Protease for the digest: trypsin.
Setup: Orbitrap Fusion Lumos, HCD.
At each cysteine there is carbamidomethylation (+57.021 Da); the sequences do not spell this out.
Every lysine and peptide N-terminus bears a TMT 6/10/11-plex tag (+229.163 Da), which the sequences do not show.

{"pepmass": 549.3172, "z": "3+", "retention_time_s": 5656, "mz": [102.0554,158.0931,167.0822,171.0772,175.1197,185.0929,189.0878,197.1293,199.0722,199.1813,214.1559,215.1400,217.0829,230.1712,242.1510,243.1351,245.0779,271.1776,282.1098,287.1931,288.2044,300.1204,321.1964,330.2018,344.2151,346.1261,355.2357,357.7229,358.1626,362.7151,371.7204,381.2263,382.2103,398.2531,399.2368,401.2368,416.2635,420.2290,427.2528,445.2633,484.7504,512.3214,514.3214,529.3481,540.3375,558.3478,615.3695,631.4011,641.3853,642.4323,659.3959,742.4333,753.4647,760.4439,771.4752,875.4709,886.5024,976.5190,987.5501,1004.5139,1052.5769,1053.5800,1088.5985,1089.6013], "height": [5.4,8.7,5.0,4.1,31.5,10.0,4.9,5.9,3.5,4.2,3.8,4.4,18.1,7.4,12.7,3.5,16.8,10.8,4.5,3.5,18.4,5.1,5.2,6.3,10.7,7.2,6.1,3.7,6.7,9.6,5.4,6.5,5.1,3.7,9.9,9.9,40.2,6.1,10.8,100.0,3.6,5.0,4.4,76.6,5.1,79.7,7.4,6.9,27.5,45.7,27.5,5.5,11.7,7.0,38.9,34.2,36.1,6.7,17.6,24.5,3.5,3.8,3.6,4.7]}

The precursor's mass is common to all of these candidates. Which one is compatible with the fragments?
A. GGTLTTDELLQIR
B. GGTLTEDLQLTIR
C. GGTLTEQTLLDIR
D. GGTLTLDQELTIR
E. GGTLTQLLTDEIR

Answer: A, GGTLTTDELLQIR.

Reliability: 99%
Fragment assignments:
  102.0554 E immonium
  158.0931 y1-NH3
  175.1197 y1
  189.0878 TD-CO internal
  197.1293 TL-H2O internal
  199.0722 TD-H2O internal
  214.1559 LQ-CO internal
  215.1400 TL internal
  217.0829 TD internal
  230.1712 cleaved tag
  242.1510 LQ internal
  243.1351 EL internal
  245.0779 DE internal
  271.1776 y2-NH3
  287.1931 b1
  288.2044 y2
  344.2151 b2
  346.1261 TDE internal
  355.2357 LLQ internal
  358.1626 DEL internal
  398.2531 y3-H2O
  399.2368 y3-NH3
  416.2635 y3
  427.2528 b3-H2O
  445.2633 b3
  512.3214 y4-NH3
  529.3481 y4
  540.3375 b4-H2O
  558.3478 b4
  631.4011 a5
  641.3853 b5-H2O
  642.4323 y5
  659.3959 b5
  742.4333 b6-H2O
  753.4647 y6-H2O
  760.4439 b6
  771.4752 y6
  875.4709 b7
  886.5024 y7
  976.5190 a8
  987.5501 y8
  1004.5139 b8
  1088.5985 y9
  1089.6013 y9+i